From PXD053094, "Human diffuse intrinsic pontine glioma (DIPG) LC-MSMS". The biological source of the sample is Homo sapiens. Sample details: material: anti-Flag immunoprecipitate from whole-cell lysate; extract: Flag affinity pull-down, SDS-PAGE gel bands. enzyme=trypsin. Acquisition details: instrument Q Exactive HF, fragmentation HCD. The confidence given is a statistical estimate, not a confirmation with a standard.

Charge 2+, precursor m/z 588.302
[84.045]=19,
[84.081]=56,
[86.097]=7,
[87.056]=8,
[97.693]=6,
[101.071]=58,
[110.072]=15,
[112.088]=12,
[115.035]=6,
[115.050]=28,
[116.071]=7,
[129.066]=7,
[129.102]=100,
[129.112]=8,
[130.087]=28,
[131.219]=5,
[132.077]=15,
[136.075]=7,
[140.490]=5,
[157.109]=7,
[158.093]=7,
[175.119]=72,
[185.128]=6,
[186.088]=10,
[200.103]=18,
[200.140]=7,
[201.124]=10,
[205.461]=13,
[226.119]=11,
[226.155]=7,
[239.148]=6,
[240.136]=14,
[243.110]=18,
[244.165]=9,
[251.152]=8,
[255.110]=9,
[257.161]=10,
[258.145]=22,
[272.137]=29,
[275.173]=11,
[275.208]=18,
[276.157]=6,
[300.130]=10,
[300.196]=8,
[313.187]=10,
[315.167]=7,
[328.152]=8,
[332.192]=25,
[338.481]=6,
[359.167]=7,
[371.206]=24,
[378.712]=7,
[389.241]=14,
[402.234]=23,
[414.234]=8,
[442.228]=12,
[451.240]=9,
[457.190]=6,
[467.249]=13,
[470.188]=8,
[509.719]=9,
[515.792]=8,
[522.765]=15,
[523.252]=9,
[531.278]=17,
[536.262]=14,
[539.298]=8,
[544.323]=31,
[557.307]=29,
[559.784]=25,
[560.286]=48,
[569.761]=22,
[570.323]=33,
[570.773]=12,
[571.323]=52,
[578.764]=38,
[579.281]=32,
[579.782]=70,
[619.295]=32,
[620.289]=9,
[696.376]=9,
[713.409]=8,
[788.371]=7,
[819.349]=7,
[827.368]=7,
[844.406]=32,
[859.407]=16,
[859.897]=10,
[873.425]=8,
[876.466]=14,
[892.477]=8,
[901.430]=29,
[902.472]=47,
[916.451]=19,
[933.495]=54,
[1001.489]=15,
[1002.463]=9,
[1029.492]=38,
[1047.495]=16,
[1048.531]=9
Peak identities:
* 84.045 = imm(Q-NH3)
* 84.081 = imm(K-NH3)
* 87.056 = a2
* 101.071 = imm(Q)
* 112.088 = imm(R-NH3)
* 115.050 = b2
* 129.102 = y1-H2O
* 129.112 = imm(R)
* 130.087 = y1-NH3
* 136.075 = imm(Y)
* 243.110 = b3
* 257.161 = y2-H2O
* 258.145 = y2-NH3
* 272.137 = a4
* 275.173 = y2
* 300.130 = b4
* 315.167 = y3-NH3
* 332.192 = y3
* 467.249 = y8 2+
* 522.765 = y9-NH3 2+
* 531.278 = y9 2+
* 557.307 = y5
* 559.784 = y10 2+
* 579.782 = precursor-NH3 2+
* 619.295 = b6
* 696.376 = y6-NH3
* 713.409 = y6
* 827.368 = b8-NH3
* 844.406 = b8
* 876.466 = y7
* 901.430 = b9
* 916.451 = y8-NH3
* 933.495 = y8
* 1001.489 = a10
* 1029.492 = b10
Likeliest peptide: GGQGYRPQGQK (very high)
Modifications: none; Formula: C49H78N18O16; Calculated mass: 1174.5843 Da; Intensity explained: 49%; Protein's organism: Homo sapiens; Measured neutral mass: 1174.589 Da; Residues whose order the peaks leave open: P7-Q8